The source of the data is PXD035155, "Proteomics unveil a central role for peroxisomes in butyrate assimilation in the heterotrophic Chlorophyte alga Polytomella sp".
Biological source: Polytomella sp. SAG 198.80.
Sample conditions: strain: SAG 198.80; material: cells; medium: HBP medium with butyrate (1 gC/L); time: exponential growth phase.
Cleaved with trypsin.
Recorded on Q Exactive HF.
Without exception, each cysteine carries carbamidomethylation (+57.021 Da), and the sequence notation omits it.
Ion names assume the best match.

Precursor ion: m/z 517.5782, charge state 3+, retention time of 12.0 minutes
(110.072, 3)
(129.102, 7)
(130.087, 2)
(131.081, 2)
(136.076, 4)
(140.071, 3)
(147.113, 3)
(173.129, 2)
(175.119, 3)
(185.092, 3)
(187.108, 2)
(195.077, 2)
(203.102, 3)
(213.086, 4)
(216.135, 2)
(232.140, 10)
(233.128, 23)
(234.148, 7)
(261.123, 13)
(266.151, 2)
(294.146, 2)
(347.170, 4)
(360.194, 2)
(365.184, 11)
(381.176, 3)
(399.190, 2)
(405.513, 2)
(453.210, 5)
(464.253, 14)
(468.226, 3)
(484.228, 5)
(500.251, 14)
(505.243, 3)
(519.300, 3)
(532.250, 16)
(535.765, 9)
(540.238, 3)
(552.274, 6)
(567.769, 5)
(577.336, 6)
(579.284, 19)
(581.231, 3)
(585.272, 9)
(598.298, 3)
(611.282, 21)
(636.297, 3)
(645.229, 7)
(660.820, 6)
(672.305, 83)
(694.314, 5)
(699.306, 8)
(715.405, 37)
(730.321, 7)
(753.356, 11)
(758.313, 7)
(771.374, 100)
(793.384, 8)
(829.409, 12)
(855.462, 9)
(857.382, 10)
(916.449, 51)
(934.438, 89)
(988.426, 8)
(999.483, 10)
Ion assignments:
147.11 → y1 +K
234.15 → y2 +S
365.18 → y3 +M
464.25 → y4 +V
577.34 → y5 +I
829.41 → y7 +DH
916.45 → y8 +S
532.25 → y9^2+ +M[Oxidation]
567.77 → y10^2+ +A
611.28 → y11^2+ +S
660.82 → y12^2+ +V
129.10 → y1-H2O
130.09 → y1-NH3
216.14 → y2-H2O
347.17 → y3-H2O
500.25 → y9-CH4SO^2+
535.77 → y10-CH4SO^2+
579.28 → y11-CH4SO^2+
213.09 → b2-H2O
399.19 → b4-H2O
203.10 → a2
453.21 → int SDHI
110.07 → imm(H)
Leading candidate: ETVSAM[Oxidation]SDHIVMSK (confidence 99%)
Mods: oxidation on M6; Molecular formula: C63H107N17O24S2; Bonds covered: 11 of 13; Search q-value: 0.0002; Order not shown by the fragments: E1-T2, D8-H9